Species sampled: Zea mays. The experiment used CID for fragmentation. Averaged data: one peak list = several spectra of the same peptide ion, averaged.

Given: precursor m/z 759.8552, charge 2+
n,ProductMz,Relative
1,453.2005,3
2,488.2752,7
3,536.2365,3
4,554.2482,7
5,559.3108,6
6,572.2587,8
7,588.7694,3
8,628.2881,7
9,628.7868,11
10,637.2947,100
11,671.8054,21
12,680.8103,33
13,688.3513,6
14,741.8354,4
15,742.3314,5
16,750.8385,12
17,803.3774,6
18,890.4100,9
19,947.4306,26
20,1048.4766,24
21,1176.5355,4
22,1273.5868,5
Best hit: ASSPQTGSDEAGGNLK (99%)
Chemical formula: C60H99N19O27 | Explained intensity: 96% | Bond coverage: 10 of 15 | Order not fixed by the main ion series: A1-S2, G12-K16
Ions assigned:
ion	m/z
y5	488.28
y6	559.31
y7	688.35
y8	803.38
y9	890.41
y10	947.43
y11	1048.48
y12	1176.54
y12++	588.77
y13	1273.59
y13++	637.29
y14++	680.81
b6	572.26
y13-H2O++	628.29
y13-NH3++	628.79
y14-H2O++	671.81
b5-H2O	453.20
b6-H2O	554.25
precursor-H2O++	750.84